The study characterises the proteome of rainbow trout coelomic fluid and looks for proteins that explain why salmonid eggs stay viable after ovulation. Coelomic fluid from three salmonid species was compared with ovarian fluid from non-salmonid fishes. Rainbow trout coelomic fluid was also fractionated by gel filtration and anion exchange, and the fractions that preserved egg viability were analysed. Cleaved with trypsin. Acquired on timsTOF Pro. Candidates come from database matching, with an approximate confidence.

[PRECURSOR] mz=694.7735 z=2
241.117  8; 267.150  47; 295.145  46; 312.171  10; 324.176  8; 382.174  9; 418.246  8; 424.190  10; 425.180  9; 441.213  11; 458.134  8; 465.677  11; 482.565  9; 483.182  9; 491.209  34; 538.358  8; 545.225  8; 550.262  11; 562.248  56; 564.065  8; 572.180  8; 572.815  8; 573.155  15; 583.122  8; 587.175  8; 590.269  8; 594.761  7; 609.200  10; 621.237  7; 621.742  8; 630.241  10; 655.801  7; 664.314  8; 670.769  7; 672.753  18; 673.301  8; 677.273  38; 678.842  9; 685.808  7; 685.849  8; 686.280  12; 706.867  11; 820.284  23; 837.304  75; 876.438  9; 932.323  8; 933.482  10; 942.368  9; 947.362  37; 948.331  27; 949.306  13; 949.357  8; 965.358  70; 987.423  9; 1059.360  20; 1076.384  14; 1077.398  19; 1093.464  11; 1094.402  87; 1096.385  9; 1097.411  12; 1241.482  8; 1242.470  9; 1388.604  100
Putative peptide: FFEQC[+57.0215]DADNDK
Posterior probability: 0.99
Modifications: carbamidomethylation on C5; Precursor mass error: -1.9 ppm; Bond coverage: 7 of 10; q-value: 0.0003
Peak identities:
1094.402 → y_9
837.304 → y_7
965.358 → y_8
562.248 → y_5
267.150 → a_2
295.145 → b_2
677.273 → y_6
947.362 → y_8-H2O
491.209 → y_4
948.331 → y_8-NH3
820.284 → y_7-NH3
1077.398 → y_9-NH3
1076.384 → y_9-H2O
424.190 → b_3
483.182 → y_8²⁺
545.225 → y_5-NH3
621.742 → y_10²⁺ 13C
1241.482 → y_10
621.237 → y_10²⁺